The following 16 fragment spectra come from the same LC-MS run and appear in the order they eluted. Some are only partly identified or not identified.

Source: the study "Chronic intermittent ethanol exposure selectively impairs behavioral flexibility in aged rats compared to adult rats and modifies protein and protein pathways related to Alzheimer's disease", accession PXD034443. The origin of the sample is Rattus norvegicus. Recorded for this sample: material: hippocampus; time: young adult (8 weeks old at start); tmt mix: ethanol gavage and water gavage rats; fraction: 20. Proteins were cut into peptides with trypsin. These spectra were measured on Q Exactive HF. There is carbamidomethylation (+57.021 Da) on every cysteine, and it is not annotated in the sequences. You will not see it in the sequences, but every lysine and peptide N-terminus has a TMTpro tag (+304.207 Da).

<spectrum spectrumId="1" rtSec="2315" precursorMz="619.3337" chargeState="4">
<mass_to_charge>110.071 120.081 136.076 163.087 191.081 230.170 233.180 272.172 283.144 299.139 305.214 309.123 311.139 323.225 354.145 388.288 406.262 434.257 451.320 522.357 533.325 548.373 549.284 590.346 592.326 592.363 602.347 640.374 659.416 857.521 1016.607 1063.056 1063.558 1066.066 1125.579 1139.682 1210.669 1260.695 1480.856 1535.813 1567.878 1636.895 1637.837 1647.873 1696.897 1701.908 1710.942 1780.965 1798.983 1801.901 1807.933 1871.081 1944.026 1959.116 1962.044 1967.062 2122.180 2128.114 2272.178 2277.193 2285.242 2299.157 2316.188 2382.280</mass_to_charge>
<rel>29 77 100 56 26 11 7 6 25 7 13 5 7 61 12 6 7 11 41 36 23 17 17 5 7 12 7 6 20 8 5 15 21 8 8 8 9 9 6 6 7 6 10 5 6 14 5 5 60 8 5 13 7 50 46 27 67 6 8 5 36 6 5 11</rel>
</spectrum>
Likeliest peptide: no confident match

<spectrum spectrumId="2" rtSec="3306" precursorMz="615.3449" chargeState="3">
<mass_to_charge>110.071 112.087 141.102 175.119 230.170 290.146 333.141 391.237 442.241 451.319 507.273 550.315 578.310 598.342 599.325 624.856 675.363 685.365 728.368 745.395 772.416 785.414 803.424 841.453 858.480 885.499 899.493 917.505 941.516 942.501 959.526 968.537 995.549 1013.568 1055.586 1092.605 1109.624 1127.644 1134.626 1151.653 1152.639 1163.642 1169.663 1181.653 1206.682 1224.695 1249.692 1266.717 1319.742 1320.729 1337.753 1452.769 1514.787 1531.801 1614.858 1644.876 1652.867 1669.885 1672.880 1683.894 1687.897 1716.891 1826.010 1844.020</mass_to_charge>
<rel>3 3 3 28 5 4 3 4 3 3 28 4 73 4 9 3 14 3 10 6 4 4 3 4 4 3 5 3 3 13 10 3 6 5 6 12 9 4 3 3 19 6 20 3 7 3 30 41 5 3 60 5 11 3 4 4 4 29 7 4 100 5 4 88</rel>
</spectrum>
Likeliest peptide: unknown

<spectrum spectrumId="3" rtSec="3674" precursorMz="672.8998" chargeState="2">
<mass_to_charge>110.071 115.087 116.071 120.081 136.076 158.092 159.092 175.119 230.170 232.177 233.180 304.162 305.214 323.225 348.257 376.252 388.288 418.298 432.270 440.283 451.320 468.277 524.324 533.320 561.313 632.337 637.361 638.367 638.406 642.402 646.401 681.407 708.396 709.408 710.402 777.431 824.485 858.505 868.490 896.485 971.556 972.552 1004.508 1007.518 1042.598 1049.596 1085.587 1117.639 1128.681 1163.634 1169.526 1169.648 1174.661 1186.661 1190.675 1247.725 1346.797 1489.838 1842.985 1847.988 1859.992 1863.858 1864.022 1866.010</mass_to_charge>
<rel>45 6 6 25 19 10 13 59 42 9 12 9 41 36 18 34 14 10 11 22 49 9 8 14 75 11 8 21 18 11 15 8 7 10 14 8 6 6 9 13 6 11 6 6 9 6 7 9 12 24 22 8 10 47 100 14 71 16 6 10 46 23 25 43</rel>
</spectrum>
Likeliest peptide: none found

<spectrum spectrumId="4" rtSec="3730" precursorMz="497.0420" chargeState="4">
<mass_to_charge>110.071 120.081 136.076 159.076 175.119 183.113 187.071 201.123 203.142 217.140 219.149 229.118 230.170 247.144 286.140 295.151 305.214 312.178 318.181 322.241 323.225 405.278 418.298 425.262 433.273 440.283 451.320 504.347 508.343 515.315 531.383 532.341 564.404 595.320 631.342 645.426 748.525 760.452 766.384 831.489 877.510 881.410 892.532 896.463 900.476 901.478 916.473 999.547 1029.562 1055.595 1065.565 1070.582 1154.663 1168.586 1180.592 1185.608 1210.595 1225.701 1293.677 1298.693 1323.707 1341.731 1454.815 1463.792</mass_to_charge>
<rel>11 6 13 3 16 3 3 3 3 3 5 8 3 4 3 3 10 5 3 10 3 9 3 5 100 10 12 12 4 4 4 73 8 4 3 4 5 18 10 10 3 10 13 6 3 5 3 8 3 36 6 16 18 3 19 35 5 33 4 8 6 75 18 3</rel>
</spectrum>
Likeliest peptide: unidentified

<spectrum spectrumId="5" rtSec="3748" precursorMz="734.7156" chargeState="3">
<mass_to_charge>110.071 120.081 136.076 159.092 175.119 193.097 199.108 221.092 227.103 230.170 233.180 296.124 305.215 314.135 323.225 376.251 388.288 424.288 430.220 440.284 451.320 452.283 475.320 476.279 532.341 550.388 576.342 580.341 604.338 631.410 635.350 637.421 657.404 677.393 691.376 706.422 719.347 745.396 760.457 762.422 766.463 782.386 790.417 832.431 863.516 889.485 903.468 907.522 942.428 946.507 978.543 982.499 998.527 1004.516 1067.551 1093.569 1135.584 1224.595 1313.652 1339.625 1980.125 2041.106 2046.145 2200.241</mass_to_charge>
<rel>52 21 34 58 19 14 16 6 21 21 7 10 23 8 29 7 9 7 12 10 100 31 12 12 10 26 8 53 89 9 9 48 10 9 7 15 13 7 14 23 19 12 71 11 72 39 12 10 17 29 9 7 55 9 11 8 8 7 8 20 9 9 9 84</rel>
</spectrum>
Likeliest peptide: GNQWVGYDDPESVK
Match confidence: confident
Close rivals: none in contention
Intensity explained: 54%; Backbone bonds with an ion: 12 of 13; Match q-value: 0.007
Marked peaks:
451.320 y1
550.388 y2
637.421 y3
766.463 y4
863.516 y5
978.543 y6
1093.569 y7
1313.652 y9
476.279 b2
604.338 b3
790.417 b4
889.485 b5
946.507 b6
1224.595 b8
1339.625 b9
576.342 a3
762.422 a4
193.097 internal GY-CO
199.108 internal PE-CO
221.092 internal GY
227.103 internal PE
296.124 internal PES-H2O
314.135 internal PES
136.076 immonium Y
159.092 immonium W
305.215 cleaved tag

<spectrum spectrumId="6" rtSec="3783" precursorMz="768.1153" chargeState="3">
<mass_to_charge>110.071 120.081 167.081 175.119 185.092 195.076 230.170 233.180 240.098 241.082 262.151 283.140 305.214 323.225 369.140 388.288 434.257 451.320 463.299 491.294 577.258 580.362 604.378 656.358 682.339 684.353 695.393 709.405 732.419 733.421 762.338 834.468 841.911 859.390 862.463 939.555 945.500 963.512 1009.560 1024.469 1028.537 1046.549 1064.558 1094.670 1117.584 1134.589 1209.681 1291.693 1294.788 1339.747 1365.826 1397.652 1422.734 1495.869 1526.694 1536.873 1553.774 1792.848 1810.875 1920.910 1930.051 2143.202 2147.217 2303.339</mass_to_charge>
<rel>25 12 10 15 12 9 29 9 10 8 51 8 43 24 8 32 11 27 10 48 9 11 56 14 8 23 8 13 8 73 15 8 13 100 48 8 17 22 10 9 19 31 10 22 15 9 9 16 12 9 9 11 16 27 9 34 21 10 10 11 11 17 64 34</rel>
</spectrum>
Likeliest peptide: EIKDSLAEVEEK
Match confidence: fairly confident
Close rivals: none in contention
Intensity explained: 11%; Backbone bonds with an ion: 7 of 11; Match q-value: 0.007
Marked peaks:
451.320 y1
580.362 y2
709.405 y3
434.257 b1
1094.670 b4
1294.788 b6
1365.826 b7
305.214 cleaved tag

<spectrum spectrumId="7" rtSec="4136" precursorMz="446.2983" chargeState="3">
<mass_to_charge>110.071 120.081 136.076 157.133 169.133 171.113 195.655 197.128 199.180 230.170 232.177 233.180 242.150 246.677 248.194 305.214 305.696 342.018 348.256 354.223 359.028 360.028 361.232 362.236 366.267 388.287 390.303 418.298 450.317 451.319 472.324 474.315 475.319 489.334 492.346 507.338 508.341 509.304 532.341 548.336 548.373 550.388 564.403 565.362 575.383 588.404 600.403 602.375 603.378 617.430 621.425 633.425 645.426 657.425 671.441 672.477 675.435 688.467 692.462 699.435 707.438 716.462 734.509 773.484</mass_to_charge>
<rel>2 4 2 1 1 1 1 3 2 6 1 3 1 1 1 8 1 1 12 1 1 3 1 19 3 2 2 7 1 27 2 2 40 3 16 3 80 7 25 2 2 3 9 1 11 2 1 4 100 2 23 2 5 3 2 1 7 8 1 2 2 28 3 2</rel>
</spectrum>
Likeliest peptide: GLQILGK
Match confidence: tentative
Close rivals: LNLAIGK [doubtful]; LGQLGLK [doubtful]
The fragments do not clearly separate these candidates.
Marked peaks (first sequence):
451.319 y1
508.341 y2
621.425 y3
734.509 y4
362.236 b1
475.319 b2
603.378 b3
716.462 b4
699.435 b4-NH3
575.383 a3
688.467 a4
171.113 internal LG
242.150 internal LQ
305.214 cleaved tag

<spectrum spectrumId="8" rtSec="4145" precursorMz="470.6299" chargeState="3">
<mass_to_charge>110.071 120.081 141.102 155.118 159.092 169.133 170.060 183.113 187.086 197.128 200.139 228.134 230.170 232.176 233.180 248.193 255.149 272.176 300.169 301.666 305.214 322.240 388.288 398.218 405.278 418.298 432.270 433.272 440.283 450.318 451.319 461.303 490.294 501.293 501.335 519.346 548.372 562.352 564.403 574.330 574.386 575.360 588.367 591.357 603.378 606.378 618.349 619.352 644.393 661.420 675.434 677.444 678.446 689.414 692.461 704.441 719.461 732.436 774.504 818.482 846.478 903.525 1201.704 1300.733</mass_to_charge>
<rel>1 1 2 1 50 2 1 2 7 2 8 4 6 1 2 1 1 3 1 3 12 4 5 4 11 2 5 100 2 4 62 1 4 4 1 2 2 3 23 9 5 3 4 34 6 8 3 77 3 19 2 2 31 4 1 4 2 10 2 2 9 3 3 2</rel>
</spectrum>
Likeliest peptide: SPRSNLK
Match confidence: tentative
Close rivals: none in contention
Marked peaks:
451.319 y1
564.403 y2
678.446 y3
732.436 b4
846.478 b5
661.420 y3-NH3
704.441 a4
818.482 a5
305.214 cleaved tag

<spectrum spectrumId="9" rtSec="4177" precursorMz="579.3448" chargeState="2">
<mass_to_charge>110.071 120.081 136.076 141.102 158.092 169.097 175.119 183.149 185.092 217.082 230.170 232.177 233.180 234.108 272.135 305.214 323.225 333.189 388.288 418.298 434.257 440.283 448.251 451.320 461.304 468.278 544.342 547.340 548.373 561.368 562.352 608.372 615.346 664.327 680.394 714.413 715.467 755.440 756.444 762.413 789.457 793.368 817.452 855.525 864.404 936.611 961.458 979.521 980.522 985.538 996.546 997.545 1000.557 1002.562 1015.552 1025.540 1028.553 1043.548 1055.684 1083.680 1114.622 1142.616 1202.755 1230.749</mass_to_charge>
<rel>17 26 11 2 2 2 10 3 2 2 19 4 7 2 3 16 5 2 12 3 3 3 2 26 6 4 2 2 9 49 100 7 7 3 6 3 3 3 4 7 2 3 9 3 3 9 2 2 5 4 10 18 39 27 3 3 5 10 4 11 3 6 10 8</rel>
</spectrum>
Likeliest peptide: RAHSLNR
Match confidence: doubtful
Close rivals: none in contention
Marked peaks:
175.119 y1
756.444 b4
158.092 y1-NH3
272.135 y2-NH3
110.071 immonium H
305.214 cleaved tag

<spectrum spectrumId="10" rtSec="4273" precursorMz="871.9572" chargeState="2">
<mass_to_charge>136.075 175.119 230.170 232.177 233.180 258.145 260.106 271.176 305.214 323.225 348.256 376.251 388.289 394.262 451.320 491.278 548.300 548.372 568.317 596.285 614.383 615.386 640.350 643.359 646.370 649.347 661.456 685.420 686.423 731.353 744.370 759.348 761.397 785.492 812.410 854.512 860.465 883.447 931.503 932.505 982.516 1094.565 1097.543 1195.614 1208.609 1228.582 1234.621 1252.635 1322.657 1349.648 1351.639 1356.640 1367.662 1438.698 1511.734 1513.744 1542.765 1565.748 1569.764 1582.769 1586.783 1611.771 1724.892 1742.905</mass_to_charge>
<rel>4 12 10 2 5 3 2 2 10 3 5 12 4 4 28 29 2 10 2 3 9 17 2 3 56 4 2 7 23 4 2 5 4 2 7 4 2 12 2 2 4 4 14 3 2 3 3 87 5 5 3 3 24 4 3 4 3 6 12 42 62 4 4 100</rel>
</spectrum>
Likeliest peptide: GEYISQDMVQIR
Match confidence: tentative
Close rivals: GYEISQDMVQIR [doubtful]
The order of two neighbouring residues is in doubt.
Marked peaks (first sequence):
175.119 y1
646.370 y5
761.397 y6
1252.635 y10
491.278 b2
982.516 b6
1097.543 b7
1228.582 b8
271.176 y2-NH3
744.370 y6-NH3
1234.621 y10-H2O
1742.905 precursor
136.075 immonium Y
305.214 cleaved tag

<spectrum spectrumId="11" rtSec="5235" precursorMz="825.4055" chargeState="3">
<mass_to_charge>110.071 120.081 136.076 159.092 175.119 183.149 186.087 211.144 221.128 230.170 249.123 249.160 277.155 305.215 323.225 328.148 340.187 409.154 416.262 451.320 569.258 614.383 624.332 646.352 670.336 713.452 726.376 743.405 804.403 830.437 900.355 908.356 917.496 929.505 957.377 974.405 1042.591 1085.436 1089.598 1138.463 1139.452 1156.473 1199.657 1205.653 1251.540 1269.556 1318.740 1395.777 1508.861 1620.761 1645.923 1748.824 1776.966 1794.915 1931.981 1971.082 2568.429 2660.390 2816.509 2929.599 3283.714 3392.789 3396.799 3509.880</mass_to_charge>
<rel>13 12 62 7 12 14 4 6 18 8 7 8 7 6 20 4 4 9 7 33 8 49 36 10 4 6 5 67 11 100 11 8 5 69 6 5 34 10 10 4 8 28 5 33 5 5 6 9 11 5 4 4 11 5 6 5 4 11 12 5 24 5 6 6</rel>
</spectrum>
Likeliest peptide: not identified

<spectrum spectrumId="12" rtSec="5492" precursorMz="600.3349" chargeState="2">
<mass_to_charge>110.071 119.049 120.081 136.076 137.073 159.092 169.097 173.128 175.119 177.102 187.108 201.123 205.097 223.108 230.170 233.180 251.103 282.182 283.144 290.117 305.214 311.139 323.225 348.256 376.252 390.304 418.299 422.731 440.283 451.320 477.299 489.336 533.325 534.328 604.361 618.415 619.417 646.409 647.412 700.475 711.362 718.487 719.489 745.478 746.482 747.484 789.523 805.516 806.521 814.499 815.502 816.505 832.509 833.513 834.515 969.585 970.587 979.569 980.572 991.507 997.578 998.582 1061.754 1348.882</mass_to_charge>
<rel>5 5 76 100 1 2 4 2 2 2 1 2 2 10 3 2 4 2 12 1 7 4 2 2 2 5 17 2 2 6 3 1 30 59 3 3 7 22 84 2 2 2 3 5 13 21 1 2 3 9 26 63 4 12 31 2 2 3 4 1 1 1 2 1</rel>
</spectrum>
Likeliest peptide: no confident match

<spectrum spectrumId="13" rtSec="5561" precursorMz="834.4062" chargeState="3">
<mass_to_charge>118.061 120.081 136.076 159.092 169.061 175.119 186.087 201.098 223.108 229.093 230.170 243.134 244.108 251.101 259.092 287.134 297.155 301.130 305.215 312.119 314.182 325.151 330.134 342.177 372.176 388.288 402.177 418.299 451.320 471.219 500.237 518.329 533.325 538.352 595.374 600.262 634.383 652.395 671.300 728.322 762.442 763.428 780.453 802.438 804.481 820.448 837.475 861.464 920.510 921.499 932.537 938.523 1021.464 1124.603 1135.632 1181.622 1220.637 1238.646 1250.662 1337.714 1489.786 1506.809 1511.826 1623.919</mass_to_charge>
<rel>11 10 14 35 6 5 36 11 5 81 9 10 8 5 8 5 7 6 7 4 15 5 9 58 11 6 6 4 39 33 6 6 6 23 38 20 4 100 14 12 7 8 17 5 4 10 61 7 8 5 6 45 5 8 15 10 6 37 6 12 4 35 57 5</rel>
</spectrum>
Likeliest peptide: YPSTAPPRYSGCGHGYDRR
Match confidence: doubtful
Close rivals: none in contention
Marked peaks:
175.119 y1
921.499 b6
1337.714 b9
325.151 y5-NH3++
136.076 immonium Y
305.215 cleaved tag

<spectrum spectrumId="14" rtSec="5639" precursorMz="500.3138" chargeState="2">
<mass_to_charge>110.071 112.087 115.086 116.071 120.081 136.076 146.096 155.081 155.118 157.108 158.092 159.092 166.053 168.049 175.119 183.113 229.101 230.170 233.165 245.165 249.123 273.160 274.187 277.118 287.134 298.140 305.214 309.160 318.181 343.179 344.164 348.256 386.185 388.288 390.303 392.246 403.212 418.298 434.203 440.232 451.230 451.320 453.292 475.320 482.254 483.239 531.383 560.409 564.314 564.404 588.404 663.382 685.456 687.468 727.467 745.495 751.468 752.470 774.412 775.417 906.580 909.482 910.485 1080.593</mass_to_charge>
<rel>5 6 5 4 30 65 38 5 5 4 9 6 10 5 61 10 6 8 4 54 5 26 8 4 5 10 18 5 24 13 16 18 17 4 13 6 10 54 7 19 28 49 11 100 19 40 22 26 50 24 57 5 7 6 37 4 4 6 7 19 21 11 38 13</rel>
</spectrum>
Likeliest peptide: unidentified

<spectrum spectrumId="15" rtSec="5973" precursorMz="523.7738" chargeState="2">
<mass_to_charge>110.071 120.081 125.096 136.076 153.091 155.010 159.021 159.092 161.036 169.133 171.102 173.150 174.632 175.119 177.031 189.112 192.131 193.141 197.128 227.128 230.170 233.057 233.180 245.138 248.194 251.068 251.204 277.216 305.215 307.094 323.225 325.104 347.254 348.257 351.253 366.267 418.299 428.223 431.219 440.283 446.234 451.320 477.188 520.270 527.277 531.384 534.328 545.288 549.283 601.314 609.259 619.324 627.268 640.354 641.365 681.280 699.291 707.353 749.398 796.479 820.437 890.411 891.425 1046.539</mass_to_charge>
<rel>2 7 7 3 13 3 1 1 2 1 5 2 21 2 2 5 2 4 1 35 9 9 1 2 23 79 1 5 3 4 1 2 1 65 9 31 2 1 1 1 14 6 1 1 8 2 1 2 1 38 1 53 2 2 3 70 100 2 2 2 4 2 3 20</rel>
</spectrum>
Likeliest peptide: unidentified

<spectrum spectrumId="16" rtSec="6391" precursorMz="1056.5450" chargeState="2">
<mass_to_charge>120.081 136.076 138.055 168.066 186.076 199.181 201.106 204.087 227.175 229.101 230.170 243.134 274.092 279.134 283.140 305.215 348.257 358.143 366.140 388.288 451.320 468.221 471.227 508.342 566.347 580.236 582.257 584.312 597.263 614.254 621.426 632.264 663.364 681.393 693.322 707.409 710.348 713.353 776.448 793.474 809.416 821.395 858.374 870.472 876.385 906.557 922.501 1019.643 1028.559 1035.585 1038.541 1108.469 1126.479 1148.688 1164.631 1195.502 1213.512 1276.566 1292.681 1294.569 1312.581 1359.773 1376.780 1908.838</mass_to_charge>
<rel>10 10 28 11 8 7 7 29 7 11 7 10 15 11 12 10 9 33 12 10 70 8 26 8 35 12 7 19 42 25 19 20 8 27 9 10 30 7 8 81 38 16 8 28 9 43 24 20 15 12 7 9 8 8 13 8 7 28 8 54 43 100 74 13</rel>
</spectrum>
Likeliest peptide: not identified